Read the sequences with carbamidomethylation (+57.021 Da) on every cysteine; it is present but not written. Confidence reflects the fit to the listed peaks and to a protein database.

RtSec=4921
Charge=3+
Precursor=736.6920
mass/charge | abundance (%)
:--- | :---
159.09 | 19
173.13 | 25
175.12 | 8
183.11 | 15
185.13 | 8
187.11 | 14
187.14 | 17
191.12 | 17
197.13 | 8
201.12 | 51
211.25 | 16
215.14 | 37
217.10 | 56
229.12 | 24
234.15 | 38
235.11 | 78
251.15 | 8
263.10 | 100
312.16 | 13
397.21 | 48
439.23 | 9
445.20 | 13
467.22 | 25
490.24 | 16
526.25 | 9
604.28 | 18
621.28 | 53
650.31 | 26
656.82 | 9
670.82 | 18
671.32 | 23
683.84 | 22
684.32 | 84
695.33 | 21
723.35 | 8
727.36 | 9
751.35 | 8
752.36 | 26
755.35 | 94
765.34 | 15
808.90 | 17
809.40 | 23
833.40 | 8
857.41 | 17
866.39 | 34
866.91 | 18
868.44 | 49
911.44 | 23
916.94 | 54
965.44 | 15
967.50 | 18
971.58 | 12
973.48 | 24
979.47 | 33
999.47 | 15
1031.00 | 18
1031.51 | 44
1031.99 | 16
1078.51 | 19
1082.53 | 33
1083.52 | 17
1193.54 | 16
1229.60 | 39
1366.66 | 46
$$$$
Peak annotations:
m/z 234.15: y2
m/z 397.21: y3
m/z 526.25: y4
m/z 684.32: y6
m/z 755.35: y7
m/z 868.44: y8
m/z 967.50: y9
m/z 1082.53: y10
m/z 1229.60: y11
m/z 1366.66: y12
m/z 683.84: y12++
m/z 752.36: y13++
m/z 808.90: y14++
m/z 916.94: y16++
m/z 973.48: y17++
m/z 1031.00: y18++
m/z 263.10: b2
m/z 979.47: b8
m/z 490.24: b8++
m/z 621.28: b10++
m/z 670.82: b11++
m/z 727.36: b12++
m/z 857.41: y15-H2O++
m/z 235.11: a2
m/z 185.13: int(LA)
m/z 187.14: int(IT-CO)
m/z 197.13: int(IT-H2O)
m/z 201.12: int(DI-CO)
m/z 215.14: int(IT)
m/z 229.12: int(DI)
m/z 251.15: int(LH)
m/z 445.20: int(DITD)
m/z 467.22: int(TDLH)
m/z 671.32: b11++ isotope
m/z 809.40: y14++ isotope
m/z 1031.51: y18++ isotope
Likeliest peptide: FDITDLHHFDVLAGTEYSK
P(correct): 0.99
Next best: none found
Mods: none | Calculated mass: 2207.0535 Da | Mass error: +0.3 ppm | Measured neutral mass: 2207.054 Da

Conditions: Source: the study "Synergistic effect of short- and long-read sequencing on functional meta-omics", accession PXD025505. The sample: organism: human gut metagenome; material: feces; clinical group: healthy; extract: protein fraction from sequential DNA/RNA/protein extraction, in-gel tryptic digest. Protease for the digest: trypsin. Data acquired on Q Exactive HF.